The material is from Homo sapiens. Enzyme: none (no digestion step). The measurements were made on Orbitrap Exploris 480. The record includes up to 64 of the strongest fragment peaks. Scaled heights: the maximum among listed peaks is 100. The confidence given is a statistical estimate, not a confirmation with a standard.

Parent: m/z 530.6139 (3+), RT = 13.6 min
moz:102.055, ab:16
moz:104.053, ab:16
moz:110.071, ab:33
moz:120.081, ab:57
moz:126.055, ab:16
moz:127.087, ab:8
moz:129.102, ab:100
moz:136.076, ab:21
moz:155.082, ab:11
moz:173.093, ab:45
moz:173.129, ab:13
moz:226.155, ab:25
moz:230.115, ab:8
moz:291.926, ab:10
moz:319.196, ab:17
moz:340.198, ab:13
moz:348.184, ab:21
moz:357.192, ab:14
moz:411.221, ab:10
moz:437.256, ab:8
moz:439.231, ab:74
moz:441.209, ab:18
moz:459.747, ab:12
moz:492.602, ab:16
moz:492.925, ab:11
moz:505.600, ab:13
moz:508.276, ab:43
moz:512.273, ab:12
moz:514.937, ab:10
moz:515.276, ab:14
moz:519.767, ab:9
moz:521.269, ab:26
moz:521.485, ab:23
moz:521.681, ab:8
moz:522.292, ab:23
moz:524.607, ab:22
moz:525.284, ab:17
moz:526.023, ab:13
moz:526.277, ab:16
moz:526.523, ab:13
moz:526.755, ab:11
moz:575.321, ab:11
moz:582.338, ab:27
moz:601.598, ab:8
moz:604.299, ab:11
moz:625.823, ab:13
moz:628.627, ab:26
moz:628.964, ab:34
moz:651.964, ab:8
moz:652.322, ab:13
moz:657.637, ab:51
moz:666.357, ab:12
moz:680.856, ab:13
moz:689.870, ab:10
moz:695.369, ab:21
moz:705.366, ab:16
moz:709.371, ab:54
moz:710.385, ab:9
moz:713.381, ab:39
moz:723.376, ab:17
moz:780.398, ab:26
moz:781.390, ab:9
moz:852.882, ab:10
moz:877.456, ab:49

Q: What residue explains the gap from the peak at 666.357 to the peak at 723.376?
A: Delta = 57.019; match: glycine (G) (residue mass 57.021).

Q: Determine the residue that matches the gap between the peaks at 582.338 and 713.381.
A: Here the gap is 131.043, a match for methionine (M) with its residue mass of 131.040.

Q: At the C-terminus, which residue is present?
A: Glycine (G)

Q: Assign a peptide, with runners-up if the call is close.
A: {"GGPKGGKMPGGPKPGGGPG": "99%"}

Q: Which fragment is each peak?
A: y2 at 173.09, y3 at 230.12, y6 at 441.21, y8 at 666.36, y9 at 723.38, y10 at 780.40, y11 at 877.46, y11^2 at 439.23, y15^2 at 625.82, y16^2 at 689.87, y17^3 at 492.60, b4 at 340.20, b7 at 582.34, b8 at 713.38, b8^2 at 357.19, b13^2 at 575.32, b16^2 at 680.86, b17^2 at 709.37, y2-H2O at 155.08, b8-H2O at 695.37, b8-H2O^2 at 348.18, precursor-H2O^3 at 524.61, immonium M at 104.05